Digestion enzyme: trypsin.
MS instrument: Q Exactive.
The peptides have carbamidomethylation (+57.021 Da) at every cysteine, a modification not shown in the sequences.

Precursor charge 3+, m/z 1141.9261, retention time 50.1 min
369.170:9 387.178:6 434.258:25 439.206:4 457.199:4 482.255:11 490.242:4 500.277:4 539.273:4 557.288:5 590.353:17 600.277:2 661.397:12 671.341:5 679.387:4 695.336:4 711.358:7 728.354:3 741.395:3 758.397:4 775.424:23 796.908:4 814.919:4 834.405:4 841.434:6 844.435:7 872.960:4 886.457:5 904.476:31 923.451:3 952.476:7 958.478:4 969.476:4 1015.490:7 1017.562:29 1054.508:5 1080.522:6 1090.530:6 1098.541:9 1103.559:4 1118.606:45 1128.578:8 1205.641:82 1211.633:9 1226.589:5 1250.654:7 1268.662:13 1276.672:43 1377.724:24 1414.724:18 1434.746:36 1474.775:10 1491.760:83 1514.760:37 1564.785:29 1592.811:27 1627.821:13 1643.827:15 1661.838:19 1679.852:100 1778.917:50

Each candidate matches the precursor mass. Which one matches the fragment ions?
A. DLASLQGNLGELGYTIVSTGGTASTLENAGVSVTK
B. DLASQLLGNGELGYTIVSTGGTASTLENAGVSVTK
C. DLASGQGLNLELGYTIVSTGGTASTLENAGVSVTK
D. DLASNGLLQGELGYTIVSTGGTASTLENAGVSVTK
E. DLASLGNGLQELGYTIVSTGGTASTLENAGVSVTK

Option E: DLASLGNGLQELGYTIVSTGGTASTLENAGVSVTK. Totals of matched b and y ions: 20 for A, 19 for B, 19 for C, 20 for D and 24 for E.

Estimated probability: 99%
Ion assignments: b4-18 (369.170), y4 (434.258), b5-18 (482.255), b5 (500.277), b6-18 (539.273), b6 (557.288), y6 (590.353), y7 (661.397), b7 (671.341), b8 (728.354), y8-17 (758.397), y8 (775.424), y17^2+ (796.908), b9 (841.434), y9-18 (886.457), y9 (904.476), b10-17 (952.476), y10 (1017.562), b11-18 (1080.522), b11 (1098.541), y11 (1118.606), y12 (1205.641), b12 (1211.633), b13-18 (1250.654), b13 (1268.662), y13 (1276.672), y14 (1377.724), y15 (1434.746), y16 (1491.760), b15-18 (1514.760), y17 (1592.811), b16-18 (1627.821), y18-18 (1661.838), y18 (1679.852), y19 (1778.917)